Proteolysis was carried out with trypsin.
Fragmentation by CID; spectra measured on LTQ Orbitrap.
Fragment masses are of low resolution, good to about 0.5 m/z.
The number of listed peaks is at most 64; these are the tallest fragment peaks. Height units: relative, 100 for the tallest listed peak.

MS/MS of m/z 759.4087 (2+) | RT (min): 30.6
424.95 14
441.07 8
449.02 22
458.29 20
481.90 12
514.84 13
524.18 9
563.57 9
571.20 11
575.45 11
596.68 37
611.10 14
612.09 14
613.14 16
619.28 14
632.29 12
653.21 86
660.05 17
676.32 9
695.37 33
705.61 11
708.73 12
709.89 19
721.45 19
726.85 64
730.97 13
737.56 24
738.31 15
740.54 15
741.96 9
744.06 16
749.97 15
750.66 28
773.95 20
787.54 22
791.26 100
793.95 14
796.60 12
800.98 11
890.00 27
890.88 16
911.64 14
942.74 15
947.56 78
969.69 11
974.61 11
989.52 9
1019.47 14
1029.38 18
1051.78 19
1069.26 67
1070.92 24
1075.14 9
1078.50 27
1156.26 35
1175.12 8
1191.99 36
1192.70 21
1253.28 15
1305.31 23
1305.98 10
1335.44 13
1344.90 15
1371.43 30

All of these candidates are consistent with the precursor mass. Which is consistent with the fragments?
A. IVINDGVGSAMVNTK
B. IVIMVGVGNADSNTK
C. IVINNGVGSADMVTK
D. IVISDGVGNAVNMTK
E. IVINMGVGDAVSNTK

Best fit: E

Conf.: 0.99
Marked peaks: y8 at 791.26; y13 2+ at 653.21; y10 at 947.56; b11 at 1069.26; y12 2+ at 596.68; b12 at 1156.26; b14 at 1371.43; y11 at 1078.50; y13 at 1305.31; y4 at 449.02; y6 at 619.28; b6-NH3 at 611.10; b5 at 571.20